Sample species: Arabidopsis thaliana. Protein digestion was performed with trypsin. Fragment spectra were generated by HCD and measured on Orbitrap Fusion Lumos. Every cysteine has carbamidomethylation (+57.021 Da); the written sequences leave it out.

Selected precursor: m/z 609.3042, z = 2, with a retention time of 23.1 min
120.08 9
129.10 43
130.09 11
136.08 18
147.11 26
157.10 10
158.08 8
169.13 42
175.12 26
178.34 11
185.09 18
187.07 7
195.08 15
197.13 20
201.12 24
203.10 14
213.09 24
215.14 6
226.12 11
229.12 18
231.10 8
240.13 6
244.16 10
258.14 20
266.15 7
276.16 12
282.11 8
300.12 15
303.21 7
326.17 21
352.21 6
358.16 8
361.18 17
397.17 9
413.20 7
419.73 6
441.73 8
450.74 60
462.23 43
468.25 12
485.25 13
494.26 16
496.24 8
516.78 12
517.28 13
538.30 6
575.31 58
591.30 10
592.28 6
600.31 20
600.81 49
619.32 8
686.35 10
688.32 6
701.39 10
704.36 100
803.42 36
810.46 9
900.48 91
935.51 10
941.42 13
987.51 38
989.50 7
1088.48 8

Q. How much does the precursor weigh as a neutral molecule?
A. The calculation (m/z − 1.00728) × 2 returns 1216.594 Da.

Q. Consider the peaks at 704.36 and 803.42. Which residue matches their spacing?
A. The gap equals 99.06 and corresponds to valine (V), which has a residue mass of 99.07.

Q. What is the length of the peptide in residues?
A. Number of residues: 11.

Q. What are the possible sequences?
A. ETSPVELTGER (confidence 0.99)

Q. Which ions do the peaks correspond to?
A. y6 = 704.36; y8 = 900.48; y8(2+) = 450.74; y5 = 575.31; y4 = 462.23; int(PV-CO) = 169.13; y9 = 987.51; y7 = 803.42; y1 = 175.12; b2-H2O = 213.09; int(VE-CO) = 201.12; int(PVE) = 326.17; int(PV) = 197.13; int(VE) = 229.12; int(SP) = 185.09; y3 = 361.18; y9(2+) = 494.26; b3-H2O = 300.12; a2 = 203.10; y9-H2O(2+) = 485.25; int(SP-CO) = 157.10; y6-H2O = 686.35; b4-H2O = 397.17; b2 = 231.10; y8-H2O(2+) = 441.73; b5-H2O = 496.24; int(SPVE) = 413.20; int(GE) = 187.07; int(LT) = 215.14

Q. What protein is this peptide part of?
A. Protein EARLY-RESPONSIVE TO DEHYDRATION 7, chloroplastic (ERD7, O48832), residues 218 to 228 (not unique: other genes encoding it, 1).